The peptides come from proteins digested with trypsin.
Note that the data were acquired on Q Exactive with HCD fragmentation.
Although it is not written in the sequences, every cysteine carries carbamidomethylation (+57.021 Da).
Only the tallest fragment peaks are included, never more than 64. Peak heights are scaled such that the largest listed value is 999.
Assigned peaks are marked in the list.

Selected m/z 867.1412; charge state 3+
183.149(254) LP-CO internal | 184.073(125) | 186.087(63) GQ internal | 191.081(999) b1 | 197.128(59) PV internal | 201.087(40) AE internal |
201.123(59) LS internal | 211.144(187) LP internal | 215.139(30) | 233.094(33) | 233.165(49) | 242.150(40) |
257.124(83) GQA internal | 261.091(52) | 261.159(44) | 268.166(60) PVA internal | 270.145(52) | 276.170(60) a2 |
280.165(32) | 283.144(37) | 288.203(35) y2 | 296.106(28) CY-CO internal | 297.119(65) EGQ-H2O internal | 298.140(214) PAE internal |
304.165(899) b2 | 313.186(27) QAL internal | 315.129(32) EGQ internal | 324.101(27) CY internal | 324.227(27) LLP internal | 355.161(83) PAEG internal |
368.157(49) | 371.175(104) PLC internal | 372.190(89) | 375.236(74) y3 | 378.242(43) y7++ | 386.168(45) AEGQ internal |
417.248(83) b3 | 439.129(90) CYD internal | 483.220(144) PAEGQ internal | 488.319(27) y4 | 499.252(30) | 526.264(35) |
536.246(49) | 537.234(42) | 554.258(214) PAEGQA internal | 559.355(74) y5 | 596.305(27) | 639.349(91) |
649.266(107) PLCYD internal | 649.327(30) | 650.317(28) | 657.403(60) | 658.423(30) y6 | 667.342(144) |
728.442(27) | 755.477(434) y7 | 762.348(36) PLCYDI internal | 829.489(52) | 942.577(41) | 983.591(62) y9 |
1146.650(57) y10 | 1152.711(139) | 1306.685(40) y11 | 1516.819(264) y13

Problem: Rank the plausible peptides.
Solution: [Carbamyl]-FLLPAEGQALPLCYDIPVALSLR, probability 0.90

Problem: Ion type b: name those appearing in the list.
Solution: b1, b2 and b3.